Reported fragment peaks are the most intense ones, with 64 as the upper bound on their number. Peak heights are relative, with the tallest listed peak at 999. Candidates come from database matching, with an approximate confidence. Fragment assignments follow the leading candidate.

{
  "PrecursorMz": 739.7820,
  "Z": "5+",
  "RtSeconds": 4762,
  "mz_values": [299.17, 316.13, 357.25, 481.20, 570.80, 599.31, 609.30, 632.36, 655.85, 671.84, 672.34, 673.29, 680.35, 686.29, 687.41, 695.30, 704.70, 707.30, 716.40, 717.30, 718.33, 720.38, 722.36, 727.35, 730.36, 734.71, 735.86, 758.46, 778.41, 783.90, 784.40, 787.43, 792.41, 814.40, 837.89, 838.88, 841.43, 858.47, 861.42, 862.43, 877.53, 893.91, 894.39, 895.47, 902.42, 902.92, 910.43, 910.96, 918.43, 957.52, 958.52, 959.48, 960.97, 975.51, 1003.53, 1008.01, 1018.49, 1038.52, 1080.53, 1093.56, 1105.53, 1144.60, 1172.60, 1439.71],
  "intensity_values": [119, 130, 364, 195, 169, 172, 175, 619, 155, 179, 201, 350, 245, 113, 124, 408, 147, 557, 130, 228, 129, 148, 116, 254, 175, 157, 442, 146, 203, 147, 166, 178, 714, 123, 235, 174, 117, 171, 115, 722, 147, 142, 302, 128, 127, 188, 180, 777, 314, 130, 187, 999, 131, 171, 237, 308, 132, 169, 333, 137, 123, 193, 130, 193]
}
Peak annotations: y7 at 787.43, y8 +A at 858.47, y11 +GAW at 1172.60, y16²⁺ at 862.43, y17²⁺ +P at 910.96, y18²⁺ +P at 959.48, y19²⁺ +P at 1008.01, y19³⁺ at 672.34, y20³⁺ +P at 704.70, b4 at 481.20, b6 +PE at 707.30, b12²⁺ at 671.84, b13²⁺ +Q at 735.86, b14²⁺ +L at 792.41, b13-NH3²⁺ at 727.35, b14-NH3²⁺ at 783.90, b14-NH3²⁺ M+1 at 784.40
Match: [+42.0106]-ATEHPEPPKAELQLPPPPPPGHYGAWAAQELQAK, probable
Mods: acetylation on the N-terminus | Chemical formula: C170H252N44O49 | Precursor mass error: +4.2 ppm | Intensity explained: 41% | Backbone bonds with an ion: 12 of 33 | Source protein: Splicing factor 3B subunit 2 (SF3B2, Q13435) | Protein positions: 2-35 | Organism: Homo sapiens | Precursor neutral mass: 3693.874 Da | Residues the ladder does not order: A1-H4, P5-E6, P7-L12, P19-Y23, G24-W26, A28-K34

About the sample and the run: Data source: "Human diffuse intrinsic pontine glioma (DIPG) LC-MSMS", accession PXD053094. Species of origin: Homo sapiens. Recorded for this sample: material: anti-Flag immunoprecipitate from whole-cell lysate; extract: Flag affinity pull-down, SDS-PAGE gel bands. Peptides were generated by digestion with trypsin. For these measurements the instrument was Q Exactive HF and fragmentation was done by HCD.